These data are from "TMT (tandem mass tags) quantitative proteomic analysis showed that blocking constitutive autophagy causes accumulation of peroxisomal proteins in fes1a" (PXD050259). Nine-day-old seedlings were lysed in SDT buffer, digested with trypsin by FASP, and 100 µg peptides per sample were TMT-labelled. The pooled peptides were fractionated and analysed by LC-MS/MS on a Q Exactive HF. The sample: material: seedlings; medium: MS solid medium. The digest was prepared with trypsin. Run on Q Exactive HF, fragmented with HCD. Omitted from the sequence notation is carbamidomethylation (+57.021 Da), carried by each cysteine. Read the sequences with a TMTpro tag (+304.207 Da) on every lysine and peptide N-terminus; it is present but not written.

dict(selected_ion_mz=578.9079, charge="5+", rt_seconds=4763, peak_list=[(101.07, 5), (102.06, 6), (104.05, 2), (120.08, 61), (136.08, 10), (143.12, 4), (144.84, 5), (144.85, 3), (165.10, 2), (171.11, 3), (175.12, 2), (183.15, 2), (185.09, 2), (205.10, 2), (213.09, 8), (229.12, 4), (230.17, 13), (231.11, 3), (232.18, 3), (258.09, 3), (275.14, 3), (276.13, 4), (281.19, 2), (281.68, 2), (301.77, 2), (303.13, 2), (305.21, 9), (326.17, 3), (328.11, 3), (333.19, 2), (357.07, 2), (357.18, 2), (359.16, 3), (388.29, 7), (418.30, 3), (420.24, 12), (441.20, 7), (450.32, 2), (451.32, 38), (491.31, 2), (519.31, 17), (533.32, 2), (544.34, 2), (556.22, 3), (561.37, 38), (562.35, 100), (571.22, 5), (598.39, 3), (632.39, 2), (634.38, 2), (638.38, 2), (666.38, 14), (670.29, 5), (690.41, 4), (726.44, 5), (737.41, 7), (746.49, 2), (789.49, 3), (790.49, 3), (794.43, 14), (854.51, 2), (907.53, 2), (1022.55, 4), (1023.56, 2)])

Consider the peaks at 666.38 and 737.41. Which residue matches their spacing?
The difference is 71.03, which corresponds to alanine (A), residue mass 71.04.

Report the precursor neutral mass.
The neutral mass is 2889.503 Da, from (m/z − 1.00728) × 5.

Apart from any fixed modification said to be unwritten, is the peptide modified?
Modifications to report: none.

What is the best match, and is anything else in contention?
#1 DVFAGIDPDLDAQVEFGAFQK 0.99

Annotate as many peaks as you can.
451.32 [y1], 726.44 [y3], 854.51 [y5], 420.24 [b1], 519.31 [b2], 666.38 [b3], 737.41 [b4], 794.43 [b5], 1022.55 [b7], 561.37 [y2-18], 562.35 [y2-17], 281.68 [y2-17^2+], 491.31 [a2], 638.38 [a3], 143.12 [internal GI-28], 171.11 [internal GI], 185.09 [internal DP-28], 205.10 [internal FG], 213.09 [internal DP], 229.12 [internal ID], 276.13 [internal FQ], 326.17 [internal IDP], 328.11 [internal DPD], 357.18 [internal QVE], 441.20 [internal IDPD], 101.07 [imm Q], 102.06 [imm E], 120.08 [imm F], 305.21 [intact tag]